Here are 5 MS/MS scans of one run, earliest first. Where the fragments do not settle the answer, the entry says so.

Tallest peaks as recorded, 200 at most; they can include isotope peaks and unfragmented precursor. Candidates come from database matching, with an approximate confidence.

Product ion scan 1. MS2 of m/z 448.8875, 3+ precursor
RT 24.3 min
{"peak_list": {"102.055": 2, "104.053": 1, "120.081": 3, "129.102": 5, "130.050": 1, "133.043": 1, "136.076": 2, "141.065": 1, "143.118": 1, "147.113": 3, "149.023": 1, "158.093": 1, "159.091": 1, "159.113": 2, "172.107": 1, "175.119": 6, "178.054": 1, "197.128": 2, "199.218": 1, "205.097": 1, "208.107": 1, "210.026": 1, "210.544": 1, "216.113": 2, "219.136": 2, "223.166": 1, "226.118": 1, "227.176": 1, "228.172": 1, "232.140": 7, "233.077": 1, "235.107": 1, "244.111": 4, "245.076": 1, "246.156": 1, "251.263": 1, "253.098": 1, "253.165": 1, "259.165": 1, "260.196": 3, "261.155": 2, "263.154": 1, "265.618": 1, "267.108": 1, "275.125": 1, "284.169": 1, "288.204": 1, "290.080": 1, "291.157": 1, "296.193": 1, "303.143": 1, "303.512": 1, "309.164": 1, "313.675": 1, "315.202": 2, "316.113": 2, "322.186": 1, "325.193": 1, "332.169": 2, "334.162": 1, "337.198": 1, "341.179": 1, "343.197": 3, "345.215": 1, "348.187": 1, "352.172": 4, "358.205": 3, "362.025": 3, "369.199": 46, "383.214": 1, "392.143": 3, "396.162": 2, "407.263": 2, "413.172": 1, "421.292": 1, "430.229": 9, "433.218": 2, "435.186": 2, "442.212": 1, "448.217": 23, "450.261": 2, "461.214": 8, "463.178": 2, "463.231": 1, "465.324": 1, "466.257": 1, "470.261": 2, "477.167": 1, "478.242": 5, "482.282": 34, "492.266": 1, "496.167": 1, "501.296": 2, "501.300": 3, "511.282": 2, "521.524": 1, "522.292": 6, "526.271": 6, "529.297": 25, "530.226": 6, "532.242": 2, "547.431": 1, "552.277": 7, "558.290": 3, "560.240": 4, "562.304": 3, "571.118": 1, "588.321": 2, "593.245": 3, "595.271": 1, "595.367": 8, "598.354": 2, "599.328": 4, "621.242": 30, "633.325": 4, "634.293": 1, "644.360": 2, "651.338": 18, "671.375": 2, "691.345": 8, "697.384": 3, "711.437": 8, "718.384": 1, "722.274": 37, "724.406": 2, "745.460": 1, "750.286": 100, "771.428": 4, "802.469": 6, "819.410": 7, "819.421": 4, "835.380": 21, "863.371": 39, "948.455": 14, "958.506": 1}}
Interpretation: [Formyl]-FREC[Carbamidomethyl]ELIHGR (0.85)
Molecular formula: C57H89N19O17S; Mass error: +0.2 ppm; Share of listed intensity explained: 50%; Bond coverage: 8 of 9; Protein match: Chlorophyll a-b binding protein CP29 (Lhcb4, Q93WD2); Taxon: Chlamydomonas reinhardtii
Marked peaks:
mz,ion
102.055,imm(E)
120.081,imm(F)
133.043,imm(C(cam))
158.093,y1-NH3
175.119,y1
227.176,internal LI
232.140,y2
290.080,internal EC[Carbamidomethyl]
332.169,b2
352.172,y3-NH3
369.199,y3
433.218,a3
461.214,b3
482.282,y4
593.245,a4
595.367,y5
621.242,b4
724.406,y6
750.286,b5
835.380,a6
863.371,b6

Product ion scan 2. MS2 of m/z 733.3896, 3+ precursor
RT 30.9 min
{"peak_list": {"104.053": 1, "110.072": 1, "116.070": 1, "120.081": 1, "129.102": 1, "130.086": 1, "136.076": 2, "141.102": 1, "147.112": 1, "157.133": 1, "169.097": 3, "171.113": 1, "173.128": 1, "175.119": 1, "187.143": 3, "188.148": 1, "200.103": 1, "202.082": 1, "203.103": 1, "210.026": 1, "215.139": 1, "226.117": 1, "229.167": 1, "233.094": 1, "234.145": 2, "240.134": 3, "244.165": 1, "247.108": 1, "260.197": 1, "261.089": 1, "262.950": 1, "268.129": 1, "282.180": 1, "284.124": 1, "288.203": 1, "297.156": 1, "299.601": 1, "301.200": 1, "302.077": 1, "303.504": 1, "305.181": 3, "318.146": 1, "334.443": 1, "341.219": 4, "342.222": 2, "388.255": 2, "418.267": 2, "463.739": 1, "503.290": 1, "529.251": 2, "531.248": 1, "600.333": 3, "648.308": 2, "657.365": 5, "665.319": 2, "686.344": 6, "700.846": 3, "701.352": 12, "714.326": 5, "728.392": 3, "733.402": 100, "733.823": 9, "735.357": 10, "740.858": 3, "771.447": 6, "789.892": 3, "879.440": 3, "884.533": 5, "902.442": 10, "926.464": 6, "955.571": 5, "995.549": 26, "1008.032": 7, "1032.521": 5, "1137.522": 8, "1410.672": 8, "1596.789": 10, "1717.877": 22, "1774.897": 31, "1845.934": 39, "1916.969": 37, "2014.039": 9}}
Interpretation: ALPAAGPDGVRPPSPND[Dehydrated]SVIASK (0.20); or ALPAAGPDGVRPPS[Dehydrated]PNDSVIASK (0.05); or ALPAAGPDGVRPPSPNDS[Dehydrated]VIASK (0.05); or ALPAAGPD[Dehydrated]GVRPPSPNDSVIASK (0.05)
Marked peaks, taking the likeliest candidate:
mz,ion
129.102,y1-H2O
130.086,y1-NH3
141.102,internal PA-CO
147.112,y1
157.133,a2
169.097,internal PA
200.103,internal AAG
226.117,internal AGP
234.145,y2
240.134,internal PAA
282.180,b3
284.124,internal D[Dehydrated]SV
297.156,internal PAAG
305.181,y3
418.267,y4
600.333,b13++
879.440,y18-NH3++
1717.877,y17
1774.897,y18
1845.934,y19
1916.969,y20
2014.039,y21

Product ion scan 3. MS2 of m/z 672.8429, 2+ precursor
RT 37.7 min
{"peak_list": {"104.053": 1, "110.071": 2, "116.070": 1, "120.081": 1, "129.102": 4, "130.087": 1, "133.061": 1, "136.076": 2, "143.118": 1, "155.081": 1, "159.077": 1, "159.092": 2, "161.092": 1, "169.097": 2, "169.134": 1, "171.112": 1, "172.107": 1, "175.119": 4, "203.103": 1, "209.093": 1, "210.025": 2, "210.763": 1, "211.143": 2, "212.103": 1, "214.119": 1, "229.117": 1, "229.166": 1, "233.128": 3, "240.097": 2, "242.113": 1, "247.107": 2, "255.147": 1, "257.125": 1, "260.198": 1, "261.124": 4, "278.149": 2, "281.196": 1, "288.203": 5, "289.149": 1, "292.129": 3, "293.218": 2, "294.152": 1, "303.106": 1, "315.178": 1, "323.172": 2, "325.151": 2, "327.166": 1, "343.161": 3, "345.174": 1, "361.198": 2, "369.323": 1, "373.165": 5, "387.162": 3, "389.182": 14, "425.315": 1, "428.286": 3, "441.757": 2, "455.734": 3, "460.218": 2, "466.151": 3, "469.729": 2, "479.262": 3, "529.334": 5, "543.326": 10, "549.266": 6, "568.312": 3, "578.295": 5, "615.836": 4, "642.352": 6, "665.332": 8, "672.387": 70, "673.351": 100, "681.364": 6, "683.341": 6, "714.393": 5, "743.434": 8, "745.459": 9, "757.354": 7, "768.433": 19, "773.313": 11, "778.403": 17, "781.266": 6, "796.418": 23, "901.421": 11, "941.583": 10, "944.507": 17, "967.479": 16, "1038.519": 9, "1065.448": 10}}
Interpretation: [Formyl]-KDAPGVSIPYQAA (0.35)
Marked peaks:
mz,ion
129.102,a1
136.076,imm(Y)
161.092,y2
289.149,y3
325.151,b3-H2O
343.161,b3
389.182,internal PYQ
460.218,internal PYQA
549.266,y5
578.295,b6-H2O
683.341,b7
778.403,b8-H2O
796.418,b8
1038.519,b10-H2O

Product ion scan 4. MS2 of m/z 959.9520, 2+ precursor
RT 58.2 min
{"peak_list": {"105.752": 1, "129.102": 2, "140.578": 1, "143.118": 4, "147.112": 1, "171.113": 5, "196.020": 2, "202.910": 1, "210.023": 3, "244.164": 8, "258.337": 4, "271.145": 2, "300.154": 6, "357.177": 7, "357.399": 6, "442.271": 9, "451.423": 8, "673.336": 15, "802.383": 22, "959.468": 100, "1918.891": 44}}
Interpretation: GIEGIVN[Deamidated]GM[Oxidation]DIEEWNPK isolated at M+1 (0.80)
Marked peaks:
mz,ion
129.102,y1-H2O
143.118,a2
147.112,y1
171.113,b2
244.164,y2
300.154,b3
357.177,b4
673.336,y5
802.383,y6

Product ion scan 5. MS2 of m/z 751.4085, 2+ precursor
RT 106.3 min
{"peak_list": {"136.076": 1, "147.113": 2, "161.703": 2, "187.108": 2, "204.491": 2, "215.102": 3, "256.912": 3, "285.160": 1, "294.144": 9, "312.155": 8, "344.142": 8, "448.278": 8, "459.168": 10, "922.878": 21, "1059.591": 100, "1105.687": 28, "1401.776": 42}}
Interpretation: [Formyl]-SVEDIQQLISLTK (0.40)
Marked peaks:
mz,ion
147.113,y1
187.108,a2
215.102,b2
344.142,b3
448.278,y4
459.168,b4

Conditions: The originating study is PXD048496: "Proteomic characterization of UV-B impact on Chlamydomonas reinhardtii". Organism of origin: Chlamydomonas reinhardtii. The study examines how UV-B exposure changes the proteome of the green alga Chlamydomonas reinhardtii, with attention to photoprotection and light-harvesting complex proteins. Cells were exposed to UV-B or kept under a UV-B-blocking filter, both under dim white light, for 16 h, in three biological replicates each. Cells disrupted with glass beads; membrane-enriched pellet solubilized in SDS/Laemmli, stacked in NuPAGE gel, in-gel trypsin digestion; nanoLC-MS/MS on a C18 column with 120-min gradient, Q Exactive HF, label-free. The sample: material: cells, membrane-enriched pellet; treatment: UV-B; time: 16 h; medium: High Salt Medium. The proteins were cleaved with trypsin. Tandem mass spectra were obtained on Q Exactive HF.